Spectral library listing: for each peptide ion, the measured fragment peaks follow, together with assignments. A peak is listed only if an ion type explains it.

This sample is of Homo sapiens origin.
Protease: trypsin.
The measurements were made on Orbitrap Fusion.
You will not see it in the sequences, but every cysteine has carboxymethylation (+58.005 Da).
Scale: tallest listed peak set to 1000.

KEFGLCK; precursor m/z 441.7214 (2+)
120.081/27 = Imm-F
129.102/1000 = y1-H2O
130.086/392 = y1-NH3
147.113/470 = y1
240.135/234 = b2-H2O
241.118/189 = b2-NH3
258.145/425 = b2
421.212/58 = y3
433.208/169 = precursor-NH3^2+
479.195/129 = internal FGLC
625.300/281 = y5
736.337/171 = b6
754.344/417 = y6
Confidence: 0.95